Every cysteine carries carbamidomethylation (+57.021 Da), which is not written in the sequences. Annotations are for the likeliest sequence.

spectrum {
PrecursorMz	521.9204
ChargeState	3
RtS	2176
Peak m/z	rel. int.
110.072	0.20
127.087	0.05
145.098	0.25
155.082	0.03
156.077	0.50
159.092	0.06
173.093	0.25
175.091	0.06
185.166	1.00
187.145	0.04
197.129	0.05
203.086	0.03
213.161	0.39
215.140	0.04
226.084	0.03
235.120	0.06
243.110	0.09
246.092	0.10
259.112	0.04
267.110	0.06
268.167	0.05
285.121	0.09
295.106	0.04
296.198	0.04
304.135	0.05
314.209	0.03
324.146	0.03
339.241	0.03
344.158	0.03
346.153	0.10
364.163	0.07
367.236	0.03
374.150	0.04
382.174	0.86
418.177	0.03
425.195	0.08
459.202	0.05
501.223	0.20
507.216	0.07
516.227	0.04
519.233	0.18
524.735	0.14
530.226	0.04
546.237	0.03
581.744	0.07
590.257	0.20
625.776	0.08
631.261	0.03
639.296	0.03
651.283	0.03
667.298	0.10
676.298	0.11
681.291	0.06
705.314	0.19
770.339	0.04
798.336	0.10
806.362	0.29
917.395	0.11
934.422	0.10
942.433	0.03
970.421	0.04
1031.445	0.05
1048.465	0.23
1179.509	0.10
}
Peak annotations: 156.077 [y1 +H], 285.121 [y2 +E], 382.174 [y3 +P], 519.233 [y4 +H], 705.314 [y5 +W], 806.362 [y6 +T], 934.422 [y7 +Q], 1048.465 [y8 +N], 524.735 [y8^2+], 1179.509 [y9 +M], 590.257 [y9^2+], 625.776 [y10^2+ +A], 676.298 [y11^2+ +T], 213.161 [b2 +VL], 314.209 [b3 +T], 267.110 [y2-H2O], 364.163 [y3-H2O], 501.223 [y4-H2O], 344.158 [y5-H2O^2+], 917.395 [y7-NH3], 459.202 [y7-NH3^2+], 1031.445 [y8-NH3], 516.227 [y8-NH3^2+], 581.744 [y9-NH3^2+], 667.298 [y11-H2O^2+], 296.198 [b3-H2O], 367.236 [b4-H2O], 185.166 [a2], 145.098 [internal TA-CO], 155.082 [internal TA-H2O], 173.093 [internal TA], 175.091 [internal AM-CO], 187.145 [internal LT-CO], 197.129 [internal LT-H2O], 203.086 [internal AM], 215.140 [internal LT], 235.120 [internal HP], 243.110 [internal NQ], 246.092 [internal MN], 304.135 [internal TAM], 324.146 [internal WH], 374.150 [internal MNQ], 418.177 [internal TAMN], 425.195 [internal TWH], 110.072 [imm H], 159.092 [imm W]
Putative peptide: VLTAMNQTWHPEH [very strong]
Mods: none
Calculated monoisotopic mass: 1562.7300 Da
Precursor mass error: +6.0 ppm
Cleavages seen: 11 of 12
Order taken from the database: V1-L2

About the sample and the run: The biological material was derived from Homo sapiens. Fragmentation type: HCD.